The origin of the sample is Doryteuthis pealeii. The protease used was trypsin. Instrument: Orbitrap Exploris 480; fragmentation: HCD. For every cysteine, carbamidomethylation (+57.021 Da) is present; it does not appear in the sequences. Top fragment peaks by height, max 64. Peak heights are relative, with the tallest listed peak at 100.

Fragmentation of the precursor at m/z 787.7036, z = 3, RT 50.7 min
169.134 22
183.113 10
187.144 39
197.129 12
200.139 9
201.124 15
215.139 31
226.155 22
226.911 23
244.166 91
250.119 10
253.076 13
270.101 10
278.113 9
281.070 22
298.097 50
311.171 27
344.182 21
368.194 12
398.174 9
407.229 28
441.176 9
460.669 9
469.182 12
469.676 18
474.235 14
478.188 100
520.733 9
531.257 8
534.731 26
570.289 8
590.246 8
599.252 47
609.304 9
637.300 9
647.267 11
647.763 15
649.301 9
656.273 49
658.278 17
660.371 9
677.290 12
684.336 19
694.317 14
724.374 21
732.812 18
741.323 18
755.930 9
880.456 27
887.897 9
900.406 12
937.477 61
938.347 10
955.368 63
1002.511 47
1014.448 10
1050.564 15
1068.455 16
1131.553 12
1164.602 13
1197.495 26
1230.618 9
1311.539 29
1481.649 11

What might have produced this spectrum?
1) CHGERQ[Deamidated]ADIENLGPVNYYPK: probable, 90%

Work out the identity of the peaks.
mz,ion
244.166,y2
407.229,y3
570.289,y4
684.336,y5
880.456,y7
937.477,y8
1050.564,y9
1164.602,y10
298.097,b2
955.368,b8
478.188,b8++
1068.455,b9
534.731,b9++
1197.495,b10
599.252,b10++
1311.539,b11
656.273,b11++
1481.649,b13
741.323,b13++
226.155,y2-H2O
938.347,b8-NH3
469.182,b8-H2O++
469.676,b8-NH3++
590.246,b10-H2O++
647.267,b11-H2O++
647.763,b11-NH3++
732.812,b13-NH3++
887.897,b16-NH3++
270.101,a2
169.134,internal PV-CO
197.129,internal PV
250.119,internal NY-CO
278.113,internal NY
311.171,internal PVN
368.194,internal GPVN
441.176,internal NYY
474.235,internal PVNY
637.300,internal PVNYY